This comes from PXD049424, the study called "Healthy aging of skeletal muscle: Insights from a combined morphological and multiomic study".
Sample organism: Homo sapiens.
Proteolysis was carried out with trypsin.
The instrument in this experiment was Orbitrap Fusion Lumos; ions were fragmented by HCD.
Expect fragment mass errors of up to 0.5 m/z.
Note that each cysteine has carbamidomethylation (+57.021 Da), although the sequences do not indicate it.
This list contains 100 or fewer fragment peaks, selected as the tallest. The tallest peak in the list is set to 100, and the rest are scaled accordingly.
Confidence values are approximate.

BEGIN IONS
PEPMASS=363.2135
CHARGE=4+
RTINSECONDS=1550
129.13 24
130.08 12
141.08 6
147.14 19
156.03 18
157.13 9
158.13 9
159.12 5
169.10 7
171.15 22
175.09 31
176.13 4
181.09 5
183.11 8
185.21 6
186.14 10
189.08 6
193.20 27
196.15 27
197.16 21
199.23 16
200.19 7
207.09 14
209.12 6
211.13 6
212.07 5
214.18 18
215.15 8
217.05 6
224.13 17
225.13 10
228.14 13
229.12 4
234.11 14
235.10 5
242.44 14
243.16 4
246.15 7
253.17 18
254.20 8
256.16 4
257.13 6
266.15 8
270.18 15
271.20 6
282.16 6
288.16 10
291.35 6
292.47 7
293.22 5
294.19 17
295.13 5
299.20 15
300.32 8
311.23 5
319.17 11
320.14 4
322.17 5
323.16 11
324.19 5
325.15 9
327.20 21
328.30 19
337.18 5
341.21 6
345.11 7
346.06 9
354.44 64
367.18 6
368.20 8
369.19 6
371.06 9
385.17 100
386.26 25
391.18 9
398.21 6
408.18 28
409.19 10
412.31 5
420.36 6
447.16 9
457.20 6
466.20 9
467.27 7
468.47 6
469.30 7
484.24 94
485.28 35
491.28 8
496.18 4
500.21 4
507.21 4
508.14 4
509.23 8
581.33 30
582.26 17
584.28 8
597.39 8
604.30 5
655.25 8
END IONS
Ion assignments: 175.09 (y_1) | 270.18 (y_2-H2O) | 288.16 (y_2) | 385.17 (y_3) | 386.26 (y_3 isotope) | 391.18 (b_9++) | 412.31 (b_4) | 466.20 (b_5-NH3) | 484.24 (y_9++)
Peptide call: VPSKAAGST[-18.0106]RQPIR
Match probability: 0.50
Other candidates: VPSKAAGS[-18.0106]TRQPIR, 0.40
Protein match: Supervillin (SVIL, O95425)
Location: 352-365
Measured neutral mass: 1448.825 Da